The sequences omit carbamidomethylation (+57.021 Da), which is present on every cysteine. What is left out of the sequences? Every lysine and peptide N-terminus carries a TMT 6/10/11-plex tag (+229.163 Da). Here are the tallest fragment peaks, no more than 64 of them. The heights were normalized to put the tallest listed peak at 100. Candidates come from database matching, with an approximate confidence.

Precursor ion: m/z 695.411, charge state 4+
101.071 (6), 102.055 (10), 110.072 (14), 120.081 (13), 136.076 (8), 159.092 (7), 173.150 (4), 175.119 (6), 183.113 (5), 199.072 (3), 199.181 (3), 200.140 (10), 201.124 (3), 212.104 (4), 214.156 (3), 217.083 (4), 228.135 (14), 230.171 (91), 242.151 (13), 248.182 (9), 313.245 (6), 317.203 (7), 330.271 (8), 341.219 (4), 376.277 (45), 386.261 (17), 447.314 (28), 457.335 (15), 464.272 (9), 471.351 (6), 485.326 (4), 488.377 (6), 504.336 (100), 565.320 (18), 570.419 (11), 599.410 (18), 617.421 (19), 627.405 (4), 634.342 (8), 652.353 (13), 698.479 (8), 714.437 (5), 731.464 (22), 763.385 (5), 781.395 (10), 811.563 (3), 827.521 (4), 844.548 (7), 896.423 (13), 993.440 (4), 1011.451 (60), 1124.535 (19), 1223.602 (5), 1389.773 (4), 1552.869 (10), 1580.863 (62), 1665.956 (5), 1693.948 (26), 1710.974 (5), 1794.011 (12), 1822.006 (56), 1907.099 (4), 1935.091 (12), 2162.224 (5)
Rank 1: SFTSEDDLVKLQILNLGAK [very strong]
Calculated monoisotopic mass: 2777.6147 Da
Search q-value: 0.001
From protein: AP-3 complex subunit beta-1 (AP3B1, O00203)
Location: 524-542
Taxon: Homo sapiens
Stretches of unproven order: none
Explained peaks:
m/z 101.071: Imm-Q
m/z 102.055: Imm-E
m/z 120.081: Imm-F
m/z 199.072: int SE-H2O
m/z 200.140: int LN-CO
m/z 214.156: int LQ-CO
m/z 217.083: int SE
m/z 228.135: int LN
m/z 230.171: whole tag
m/z 242.151: int LQ
m/z 317.203: b1
m/z 341.219: int ILN
m/z 376.277: y1
m/z 447.314: y2
m/z 457.335: int VK
m/z 464.272: b2
m/z 471.351: int KL
m/z 504.336: y3
m/z 565.320: b3
m/z 570.419: int LVK
m/z 599.410: y4-H2O
m/z 617.421: y4
m/z 634.342: b4-H2O
m/z 652.353: b4
m/z 698.479: int VKLQ
m/z 714.437: y5-NH3
m/z 731.464: y5
m/z 763.385: b5-H2O
m/z 781.395: b5
m/z 827.521: y6-NH3
m/z 844.548: y6
m/z 896.423: b6
m/z 993.440: b7-H2O
m/z 1011.451: b7
m/z 1124.535: b8
m/z 1223.602: b9
m/z 1552.869: a10
m/z 1580.863: b10
m/z 1665.956: a11
m/z 1693.948: b11
m/z 1794.011: a12
m/z 1822.006: b12
m/z 1907.099: a13
m/z 1935.091: b13
m/z 2162.224: b15

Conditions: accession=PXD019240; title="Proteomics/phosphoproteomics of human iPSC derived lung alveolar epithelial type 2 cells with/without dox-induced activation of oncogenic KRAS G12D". The sample analysed here came from Homo sapiens. enzyme=trypsin. Data were collected on Q Exactive HF-X. Fragments with a clear isotope pattern were recalculated as singly charged ions.